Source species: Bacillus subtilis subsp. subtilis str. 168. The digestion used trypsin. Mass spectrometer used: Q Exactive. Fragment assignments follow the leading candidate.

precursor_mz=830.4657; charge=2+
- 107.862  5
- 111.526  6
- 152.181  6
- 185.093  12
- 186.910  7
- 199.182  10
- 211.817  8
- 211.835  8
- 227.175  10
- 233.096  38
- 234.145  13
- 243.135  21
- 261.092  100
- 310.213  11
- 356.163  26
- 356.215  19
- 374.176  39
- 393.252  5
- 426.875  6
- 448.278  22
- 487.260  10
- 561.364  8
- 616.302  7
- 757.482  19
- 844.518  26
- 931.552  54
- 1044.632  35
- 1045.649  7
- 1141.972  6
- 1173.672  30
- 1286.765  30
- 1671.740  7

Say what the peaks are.
234.15 (y2 +SK), 448.28 (y4 +TL), 561.36 (y5 +I), 757.48 (y7 +PV), 844.52 (y8 +S), 931.55 (y9 +S), 1044.63 (y10 +L), 1173.67 (y11 +E), 1286.77 (y12 +L), 261.09 (b2 +EM), 374.18 (b3 +I), 487.26 (b4 +L), 616.30 (b5 +E), 356.16 (b3-H2O), 233.10 (a2), 185.09 (int. SP), 199.18 (int. IL-CO), 227.18 (int. IL), 243.14 (int. LE), 310.21 (int. PVI)

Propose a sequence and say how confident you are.
1. EMILELSSPVITLSK (prob. 0.99)

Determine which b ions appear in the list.
b2, b3, b4 and b5.

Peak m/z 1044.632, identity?
At m/z 1044.632 the ion is y10, which denotes the last 10 residues (LSSPVITLSK), charge 1+.

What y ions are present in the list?
y2, y4, y5, y7, y8, y9, y10, y11 and y12.

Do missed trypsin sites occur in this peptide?
None were missed.